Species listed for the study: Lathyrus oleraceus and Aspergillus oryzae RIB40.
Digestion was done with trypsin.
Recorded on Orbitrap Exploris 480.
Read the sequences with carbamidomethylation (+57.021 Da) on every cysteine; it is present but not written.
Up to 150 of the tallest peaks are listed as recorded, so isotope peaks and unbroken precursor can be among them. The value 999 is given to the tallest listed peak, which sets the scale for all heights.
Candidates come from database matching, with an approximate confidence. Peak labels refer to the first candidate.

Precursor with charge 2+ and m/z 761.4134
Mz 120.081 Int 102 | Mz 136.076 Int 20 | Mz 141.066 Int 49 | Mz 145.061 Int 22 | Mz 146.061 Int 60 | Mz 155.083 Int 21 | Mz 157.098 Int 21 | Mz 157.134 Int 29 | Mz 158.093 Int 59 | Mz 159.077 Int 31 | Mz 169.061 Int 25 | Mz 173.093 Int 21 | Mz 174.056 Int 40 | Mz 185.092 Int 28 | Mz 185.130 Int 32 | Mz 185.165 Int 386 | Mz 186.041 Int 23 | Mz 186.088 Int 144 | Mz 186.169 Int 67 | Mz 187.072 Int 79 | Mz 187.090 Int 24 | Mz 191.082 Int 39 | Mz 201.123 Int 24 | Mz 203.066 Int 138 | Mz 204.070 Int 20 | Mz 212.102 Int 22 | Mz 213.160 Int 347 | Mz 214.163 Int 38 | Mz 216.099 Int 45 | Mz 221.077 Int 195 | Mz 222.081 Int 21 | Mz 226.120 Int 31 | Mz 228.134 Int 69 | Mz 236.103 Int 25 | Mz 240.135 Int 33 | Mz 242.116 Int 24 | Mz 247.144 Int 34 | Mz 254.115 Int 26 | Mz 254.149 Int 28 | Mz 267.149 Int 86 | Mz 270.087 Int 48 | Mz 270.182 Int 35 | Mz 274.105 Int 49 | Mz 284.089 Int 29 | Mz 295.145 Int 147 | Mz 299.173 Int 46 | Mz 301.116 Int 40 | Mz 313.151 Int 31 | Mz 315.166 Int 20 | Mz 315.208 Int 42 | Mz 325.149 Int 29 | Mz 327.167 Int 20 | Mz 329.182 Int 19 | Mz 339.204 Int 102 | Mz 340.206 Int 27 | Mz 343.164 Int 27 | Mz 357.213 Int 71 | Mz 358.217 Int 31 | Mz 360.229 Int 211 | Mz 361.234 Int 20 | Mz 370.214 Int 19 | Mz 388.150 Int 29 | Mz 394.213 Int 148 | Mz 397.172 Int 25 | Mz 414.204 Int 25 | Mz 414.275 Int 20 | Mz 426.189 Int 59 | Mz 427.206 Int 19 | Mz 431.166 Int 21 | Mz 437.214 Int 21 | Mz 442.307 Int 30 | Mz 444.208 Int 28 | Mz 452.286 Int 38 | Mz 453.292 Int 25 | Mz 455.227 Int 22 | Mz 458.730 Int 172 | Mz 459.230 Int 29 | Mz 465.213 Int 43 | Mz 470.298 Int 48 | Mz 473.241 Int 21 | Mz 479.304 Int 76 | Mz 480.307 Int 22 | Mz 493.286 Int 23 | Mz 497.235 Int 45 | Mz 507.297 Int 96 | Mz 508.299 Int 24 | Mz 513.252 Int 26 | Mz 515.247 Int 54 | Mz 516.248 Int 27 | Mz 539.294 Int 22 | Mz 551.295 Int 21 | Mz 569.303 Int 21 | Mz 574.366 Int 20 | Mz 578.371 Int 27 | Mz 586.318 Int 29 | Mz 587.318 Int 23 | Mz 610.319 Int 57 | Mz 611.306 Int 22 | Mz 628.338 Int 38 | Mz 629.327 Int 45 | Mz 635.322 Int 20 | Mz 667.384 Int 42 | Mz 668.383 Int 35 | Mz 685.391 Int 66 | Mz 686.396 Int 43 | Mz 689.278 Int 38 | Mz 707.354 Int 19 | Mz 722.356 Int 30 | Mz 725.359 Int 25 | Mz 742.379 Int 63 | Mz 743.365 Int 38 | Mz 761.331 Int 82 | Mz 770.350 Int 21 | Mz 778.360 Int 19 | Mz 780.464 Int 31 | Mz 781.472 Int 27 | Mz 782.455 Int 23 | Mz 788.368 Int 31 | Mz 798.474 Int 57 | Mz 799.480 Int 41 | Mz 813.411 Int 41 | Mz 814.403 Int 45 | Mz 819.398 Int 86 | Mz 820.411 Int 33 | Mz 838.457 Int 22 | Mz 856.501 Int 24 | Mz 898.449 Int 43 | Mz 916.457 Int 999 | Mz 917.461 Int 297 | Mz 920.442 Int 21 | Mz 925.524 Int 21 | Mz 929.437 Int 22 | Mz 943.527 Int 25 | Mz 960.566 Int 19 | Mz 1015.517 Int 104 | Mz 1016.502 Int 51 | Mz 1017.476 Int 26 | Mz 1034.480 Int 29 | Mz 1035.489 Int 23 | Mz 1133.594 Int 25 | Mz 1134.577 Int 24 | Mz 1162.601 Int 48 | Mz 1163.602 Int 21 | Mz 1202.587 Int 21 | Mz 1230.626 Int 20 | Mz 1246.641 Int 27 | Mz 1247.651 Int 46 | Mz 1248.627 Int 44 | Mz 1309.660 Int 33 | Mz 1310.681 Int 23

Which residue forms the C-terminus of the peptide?
Residue: lysine (K).

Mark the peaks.
465.213 (y4) | 635.322 (y6) | 722.356 (y7) | 819.398 (y8) | 916.457 (y9) | 458.730 (y9++) | 1015.517 (y10) | 1162.601 (y11) | 1309.660 (y12) | 213.160 (b2) | 360.229 (b3) | 507.297 (b4) | 898.449 (y9-H2O) | 782.455 (b7-H2O) | 185.165 (a2) | 479.304 (a4) | 141.066 (SA-H2O internal) | 157.098 (PS-CO internal) | 159.077 (SA internal) | 185.092 (PS internal) | 247.144 (VF internal) | 267.149 (FF-CO internal) | 295.145 (FF internal) | 329.182 (AVSA internal) | 394.213 (VFF internal) | 120.081 (F immonium) | 186.169 (a2 M+1) | 214.163 (b2 M+1) | 361.234 (b3 M+1) | 459.230 (y9++ M+1) | 480.307 (a4 M+1) | 508.299 (b4 M+1) | 917.461 (y9 M+1) | 1163.602 (y11 M+1)

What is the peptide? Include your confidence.
LVFFVPPSAVSACK (firm)